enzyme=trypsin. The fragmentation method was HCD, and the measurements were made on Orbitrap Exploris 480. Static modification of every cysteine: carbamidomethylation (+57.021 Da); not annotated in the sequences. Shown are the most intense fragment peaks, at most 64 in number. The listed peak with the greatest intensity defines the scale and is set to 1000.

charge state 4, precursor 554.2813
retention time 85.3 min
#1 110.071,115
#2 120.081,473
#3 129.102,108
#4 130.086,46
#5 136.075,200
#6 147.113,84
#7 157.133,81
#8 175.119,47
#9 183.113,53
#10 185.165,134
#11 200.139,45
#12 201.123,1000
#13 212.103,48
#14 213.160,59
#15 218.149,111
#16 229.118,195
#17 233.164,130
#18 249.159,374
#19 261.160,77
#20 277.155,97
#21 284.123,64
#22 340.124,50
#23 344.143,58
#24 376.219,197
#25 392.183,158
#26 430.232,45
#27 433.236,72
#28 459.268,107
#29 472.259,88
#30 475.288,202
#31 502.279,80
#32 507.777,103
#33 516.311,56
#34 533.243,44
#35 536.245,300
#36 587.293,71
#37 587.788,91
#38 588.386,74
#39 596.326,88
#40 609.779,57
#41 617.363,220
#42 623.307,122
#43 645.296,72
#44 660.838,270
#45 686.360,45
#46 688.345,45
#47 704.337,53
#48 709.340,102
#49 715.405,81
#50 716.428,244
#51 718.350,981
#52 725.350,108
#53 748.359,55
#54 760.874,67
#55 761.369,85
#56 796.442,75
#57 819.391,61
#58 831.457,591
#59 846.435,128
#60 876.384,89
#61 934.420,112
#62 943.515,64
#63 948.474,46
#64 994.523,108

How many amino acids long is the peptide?
It contains 21 residues.

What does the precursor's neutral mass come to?
Computed: 2213.096 Da. Method: (m/z − 1.00728) × 4.

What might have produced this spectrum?
1) DSHPVPADGPNLAFSLHGINR (0.99)

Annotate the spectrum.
[(120.081, "immonium F"), (536.245, "b5"), (110.071, "immonium H"), (459.268, "y4"), (507.777, "y9++"), (876.384, "b9"), (596.326, "y5"), (472.259, "y8++"), (796.442, "y7"), (943.515, "y8"), (704.337, "b7"), (340.124, "b3"), (175.119, "y1")]
Likely also present: DLDFTRLDADHFAK (3+), giving y1 147.113, y2 218.149, b2 229.118, b3 344.143, y4 502.279, y6 688.345, b6 748.359